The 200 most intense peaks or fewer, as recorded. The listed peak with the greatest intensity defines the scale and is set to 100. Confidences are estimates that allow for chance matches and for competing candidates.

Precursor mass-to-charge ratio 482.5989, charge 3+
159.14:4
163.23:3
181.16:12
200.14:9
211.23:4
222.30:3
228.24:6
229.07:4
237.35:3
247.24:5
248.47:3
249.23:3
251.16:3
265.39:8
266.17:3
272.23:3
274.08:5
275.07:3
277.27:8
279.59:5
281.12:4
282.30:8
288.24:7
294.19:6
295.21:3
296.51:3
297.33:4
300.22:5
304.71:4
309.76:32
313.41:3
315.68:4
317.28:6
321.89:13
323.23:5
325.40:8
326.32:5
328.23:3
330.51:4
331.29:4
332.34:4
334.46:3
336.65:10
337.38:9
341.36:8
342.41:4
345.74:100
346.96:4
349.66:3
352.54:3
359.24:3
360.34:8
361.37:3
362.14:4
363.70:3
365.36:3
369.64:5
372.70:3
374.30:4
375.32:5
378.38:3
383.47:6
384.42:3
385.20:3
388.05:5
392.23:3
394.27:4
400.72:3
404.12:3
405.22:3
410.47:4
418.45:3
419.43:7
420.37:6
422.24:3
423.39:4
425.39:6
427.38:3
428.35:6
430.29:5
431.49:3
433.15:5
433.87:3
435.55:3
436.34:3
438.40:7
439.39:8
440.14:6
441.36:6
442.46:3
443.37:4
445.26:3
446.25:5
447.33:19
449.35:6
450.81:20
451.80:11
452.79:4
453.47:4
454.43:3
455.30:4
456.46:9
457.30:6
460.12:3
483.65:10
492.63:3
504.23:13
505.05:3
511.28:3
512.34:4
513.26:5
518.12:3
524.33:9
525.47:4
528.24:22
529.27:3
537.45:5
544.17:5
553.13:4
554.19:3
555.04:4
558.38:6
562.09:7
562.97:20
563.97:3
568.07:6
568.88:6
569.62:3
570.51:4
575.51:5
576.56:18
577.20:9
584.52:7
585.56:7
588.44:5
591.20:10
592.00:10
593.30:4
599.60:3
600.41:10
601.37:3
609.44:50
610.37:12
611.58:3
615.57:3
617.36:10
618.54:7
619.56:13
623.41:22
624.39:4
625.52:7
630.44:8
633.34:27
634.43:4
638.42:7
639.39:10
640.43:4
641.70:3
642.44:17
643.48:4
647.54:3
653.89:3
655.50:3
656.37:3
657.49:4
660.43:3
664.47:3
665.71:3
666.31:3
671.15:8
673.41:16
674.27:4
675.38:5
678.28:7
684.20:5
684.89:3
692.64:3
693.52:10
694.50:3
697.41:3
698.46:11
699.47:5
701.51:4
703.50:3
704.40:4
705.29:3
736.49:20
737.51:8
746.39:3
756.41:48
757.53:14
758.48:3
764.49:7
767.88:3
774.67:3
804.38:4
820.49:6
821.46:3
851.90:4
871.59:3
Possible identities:
  R[Label:13C(6)]R[Label:13C(6)]YSDFEWLR[Label:13C(6)]: high
PTMs: a heavy SILAC label on R1, a heavy SILAC label on R2 and a heavy SILAC label on R10
Molecular formula: C47[13C]18H94N20O17
Calculated mass: 1444.7710 Da
Mass error: +2.7 ppm
Matched intensity: 22%
Backbone bonds with an ion: 5 of 9
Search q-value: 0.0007
Source protein: Sorting nexin-3 (SNX3, O60493)
Location: 69-78
Stretches of unproven order: R2-D5, E7-W8
Peaks accounted for: y1+ at 181.16 | y2-NH3+ at 277.27 | b5++ at 345.74 | b8++ at 577.20 | y4+ at 609.44 | y4+ isotope at 610.37 | b9++ or y9-H2O++ at 633.34 | y9++ at 642.44 | y5+ at 756.41 | y5+ isotope at 757.53

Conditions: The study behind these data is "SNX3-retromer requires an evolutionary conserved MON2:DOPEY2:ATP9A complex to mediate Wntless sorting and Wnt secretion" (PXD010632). Taxonomy: Homo sapiens. Sample details: strain: RPE-1; material: cell lysate; extract: GFP nanotrap immunoprecipitation; silac channels: GFP (light), GFP-SNX3 (medium), GFP-SNX12 (heavy). Proteolysis: trypsin. Which instrument and fragmentation? LTQ Orbitrap Velos and CID. Fragment m/z values are accurate only to about 0.5.